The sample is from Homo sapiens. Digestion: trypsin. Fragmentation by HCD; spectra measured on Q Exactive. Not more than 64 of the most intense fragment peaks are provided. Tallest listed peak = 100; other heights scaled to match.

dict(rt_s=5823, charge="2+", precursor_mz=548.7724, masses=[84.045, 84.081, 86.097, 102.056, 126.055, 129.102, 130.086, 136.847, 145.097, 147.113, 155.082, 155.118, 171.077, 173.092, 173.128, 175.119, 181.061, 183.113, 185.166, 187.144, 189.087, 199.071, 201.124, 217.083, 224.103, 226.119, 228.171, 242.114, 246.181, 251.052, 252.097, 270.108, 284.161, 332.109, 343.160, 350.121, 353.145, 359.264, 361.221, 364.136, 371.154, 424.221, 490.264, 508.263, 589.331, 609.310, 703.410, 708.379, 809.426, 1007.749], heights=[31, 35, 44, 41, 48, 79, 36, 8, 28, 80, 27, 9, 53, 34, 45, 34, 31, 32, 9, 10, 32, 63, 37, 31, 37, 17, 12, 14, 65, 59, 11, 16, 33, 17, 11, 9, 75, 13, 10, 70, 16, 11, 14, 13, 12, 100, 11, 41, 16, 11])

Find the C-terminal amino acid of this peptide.
Lysine, written K.

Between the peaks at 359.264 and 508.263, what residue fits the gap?
The separation is 148.999, consistent with cysteine (C) with methylthio (MMTS) blocking at residue mass 148.997.

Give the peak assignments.
147.11: y(1) +K; 246.18: y(2) +V; 359.26: y(3) +L; 508.26: y(4) +C[Methylthio]; 609.31: y(5) +T; 708.38: y(6) +V; 809.43: y(7) +T; 217.08: b(2) +ES; 129.10: y(1)-H2O; 130.09: y(1)-NH3; 228.17: y(2)-H2O; 199.07: b(2)-H2O; 270.11: b(3)-H2O; 371.15: b(4)-H2O; 102.06: a(1); 189.09: a(2); 332.11: internal VTC[Methylthio]-H2O; 350.12: internal VTC[Methylthio]; 364.14: internal TC[Methylthio]L; 84.05: immonium E-H2O; 84.08: immonium K-NH3; 86.10: immonium L/I

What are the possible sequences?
{"ESATVTC[Methylthio]LVK": 0.99}

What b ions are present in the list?
b2.

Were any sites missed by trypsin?
No missed sites.